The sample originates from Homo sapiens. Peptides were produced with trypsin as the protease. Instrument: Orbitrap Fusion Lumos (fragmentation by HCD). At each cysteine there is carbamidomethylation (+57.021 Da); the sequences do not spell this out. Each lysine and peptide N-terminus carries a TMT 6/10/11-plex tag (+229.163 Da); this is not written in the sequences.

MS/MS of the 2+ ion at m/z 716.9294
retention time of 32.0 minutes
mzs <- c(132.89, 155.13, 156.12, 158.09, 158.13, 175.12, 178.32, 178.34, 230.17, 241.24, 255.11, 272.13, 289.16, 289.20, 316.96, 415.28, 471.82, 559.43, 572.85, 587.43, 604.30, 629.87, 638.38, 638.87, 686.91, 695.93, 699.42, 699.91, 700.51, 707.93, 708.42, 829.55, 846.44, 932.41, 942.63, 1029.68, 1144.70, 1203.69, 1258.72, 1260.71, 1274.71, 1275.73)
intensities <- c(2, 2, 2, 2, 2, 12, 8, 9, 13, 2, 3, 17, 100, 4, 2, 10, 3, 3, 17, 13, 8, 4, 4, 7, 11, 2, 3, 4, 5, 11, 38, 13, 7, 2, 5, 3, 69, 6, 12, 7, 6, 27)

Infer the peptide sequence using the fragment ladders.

The precursor appears at m/z 716.9294 with charge 2+; its neutral mass is 1431.844 Da.

y ions read from the C-terminal end; the starting point is water plus a proton (19.018):
y1 175.12: +156.10 = R
y2 289.16: +114.04 = N
y(n) 604.30: +315.14 = a gap, perhaps E + W
y(n) 846.44: +242.14 = a gap, perhaps E + L/I
What remains between the final y ion and the whole peptide (MH+)? 586.41 = K(+229.16) with the terminal +229.16

The b series goes from the N-terminus, and its starting value is a proton (1.007):
b1 587.43: +586.42 = K(+229.16) with the terminal +229.16
b2 700.51: +113.08 = L/I
b3 829.55: +129.04 = E
b4 942.63: +113.08 = L/I
b5 1029.68: +87.05 = S
b6 1144.70: +115.02 = D
(MH+ - H2O) less the final b ion: 270.14 = a gap, perhaps N + R

Assigned peptide KLELSDNR, theoretical mass 1431.845 Da. Caveat: nothing in these steps tells L from I.

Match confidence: 99%
Matched peaks: {"y1": 175.12, "y2": 289.16, "y5": 604.30, "y7": 846.44, "b1": 587.43, "b2": 700.51, "b3": 829.55, "b4": 942.63, "b4^2": 471.82, "b5": 1029.68, "b6": 1144.70, "b6^2": 572.85, "y1-NH3": 158.09, "y2-NH3": 272.13, "a1": 559.43, "precursor-H2O^2": 707.93, "precursor-NH3^2": 708.42, "whole tag": 230.17}